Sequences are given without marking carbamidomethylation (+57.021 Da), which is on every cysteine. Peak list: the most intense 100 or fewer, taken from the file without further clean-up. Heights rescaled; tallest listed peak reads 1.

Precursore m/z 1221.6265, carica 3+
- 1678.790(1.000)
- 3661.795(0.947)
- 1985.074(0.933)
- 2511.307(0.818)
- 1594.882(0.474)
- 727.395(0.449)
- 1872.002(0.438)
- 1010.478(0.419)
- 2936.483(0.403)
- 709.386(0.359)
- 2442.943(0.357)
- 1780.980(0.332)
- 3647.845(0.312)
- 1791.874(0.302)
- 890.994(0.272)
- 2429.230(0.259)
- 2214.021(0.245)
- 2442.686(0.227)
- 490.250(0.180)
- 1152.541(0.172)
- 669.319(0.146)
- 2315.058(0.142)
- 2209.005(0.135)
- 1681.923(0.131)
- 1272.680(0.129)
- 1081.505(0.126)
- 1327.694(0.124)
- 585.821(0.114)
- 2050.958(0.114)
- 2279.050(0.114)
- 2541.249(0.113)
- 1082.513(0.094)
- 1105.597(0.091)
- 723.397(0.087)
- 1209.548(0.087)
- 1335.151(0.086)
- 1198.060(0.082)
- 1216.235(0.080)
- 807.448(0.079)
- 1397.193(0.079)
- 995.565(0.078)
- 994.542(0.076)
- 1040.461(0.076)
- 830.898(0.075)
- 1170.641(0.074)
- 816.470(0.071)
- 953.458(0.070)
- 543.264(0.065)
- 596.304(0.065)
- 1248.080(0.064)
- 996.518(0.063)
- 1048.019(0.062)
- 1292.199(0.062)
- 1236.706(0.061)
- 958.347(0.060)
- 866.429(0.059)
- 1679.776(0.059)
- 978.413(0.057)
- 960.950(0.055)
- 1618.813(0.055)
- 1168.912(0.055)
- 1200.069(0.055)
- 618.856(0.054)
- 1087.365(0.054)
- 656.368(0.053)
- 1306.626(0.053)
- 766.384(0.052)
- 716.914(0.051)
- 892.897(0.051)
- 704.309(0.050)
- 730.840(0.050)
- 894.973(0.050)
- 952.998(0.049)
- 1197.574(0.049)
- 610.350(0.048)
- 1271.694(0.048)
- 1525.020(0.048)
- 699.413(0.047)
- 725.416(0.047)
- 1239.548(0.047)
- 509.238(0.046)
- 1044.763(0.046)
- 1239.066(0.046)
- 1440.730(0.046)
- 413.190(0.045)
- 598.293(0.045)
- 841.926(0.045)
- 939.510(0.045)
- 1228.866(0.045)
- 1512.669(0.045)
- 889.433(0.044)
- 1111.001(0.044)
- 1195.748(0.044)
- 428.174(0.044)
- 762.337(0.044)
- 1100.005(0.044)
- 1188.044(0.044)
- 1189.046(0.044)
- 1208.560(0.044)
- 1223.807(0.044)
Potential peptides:
* LSVGADLAPAVQILTYCVLPSENVAAGSTQFDVEK: 90%
Modified residues: only the fixed ones
Elemental formula: C162H260N40O54S
Calculated mass: 3661.8549 Da
Bonds covered: 15 of 34
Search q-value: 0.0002
Measured neutral mass: 3661.858 Da
Fragment ions:
* 428.174 = PSEN internal
* 490.250 = y_4
* 656.368 = b_7
* 709.386 = b_8-H2O
* 727.395 = b_8
* 830.898 = y_16-H2O²⁺
* 866.429 = y_7
* 953.458 = y_8
* 994.542 = b_11
* 1010.478 = y_9
* 1081.505 = y_10
* 1082.513 = y_10 iso1
* 1105.597 = b_12-NH3
* 1152.541 = y_11
* 1335.151 = y_24²⁺
* 1594.882 = b_16-H2O
* 1678.790 = y_16
* 1791.874 = y_17
* 1872.002 = b_18
* 1985.074 = b_19
* 2050.958 = y_19
* 2214.021 = y_20
* 2315.058 = y_21
* 2511.307 = b_24
* 2541.249 = y_23
* 2936.483 = y_27

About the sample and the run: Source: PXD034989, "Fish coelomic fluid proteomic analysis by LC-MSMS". Peptides were produced with trypsin as the protease. Acquisition was done on timsTOF Pro.